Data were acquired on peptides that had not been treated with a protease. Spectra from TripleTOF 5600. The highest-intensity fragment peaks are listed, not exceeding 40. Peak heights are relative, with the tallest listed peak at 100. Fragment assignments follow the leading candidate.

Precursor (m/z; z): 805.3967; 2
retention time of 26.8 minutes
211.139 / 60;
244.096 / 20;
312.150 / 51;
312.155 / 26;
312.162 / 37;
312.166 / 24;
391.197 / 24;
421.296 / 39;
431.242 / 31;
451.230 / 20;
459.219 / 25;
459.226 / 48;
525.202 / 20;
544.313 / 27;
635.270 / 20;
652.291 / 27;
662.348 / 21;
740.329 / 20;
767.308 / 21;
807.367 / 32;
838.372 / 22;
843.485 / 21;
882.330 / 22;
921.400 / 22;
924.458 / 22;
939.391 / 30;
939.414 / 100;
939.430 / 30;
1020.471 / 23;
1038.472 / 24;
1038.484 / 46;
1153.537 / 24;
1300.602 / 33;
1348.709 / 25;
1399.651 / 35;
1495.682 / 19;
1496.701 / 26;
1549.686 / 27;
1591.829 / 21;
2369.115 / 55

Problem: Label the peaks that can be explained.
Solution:
652.29: y5
767.31: y6 +D
838.37: y7 +A
939.41: y8 +T
1038.47: y9 +V
1300.60: y11 +DF
1399.65: y12 +V
1496.70: y13 +P
211.14: b2 +LP
843.49: b8
1348.71: b12
244.10: y2-H2O
635.27: y5-NH3
921.40: y8-H2O
1020.47: y9-H2O
740.33: y13-NH3++
312.16: internal-PVD
391.20: internal-DKF
459.23: internal-PVDF

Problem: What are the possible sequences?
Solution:
* LPVDFVTADKFDEN [near certain]

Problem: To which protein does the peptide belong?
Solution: Phosphoglycerate kinase 1 (PGK1, P00558), residues 282 to 295.

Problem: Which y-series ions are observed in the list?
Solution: y5, y6, y7, y8, y9, y11, y12 and y13.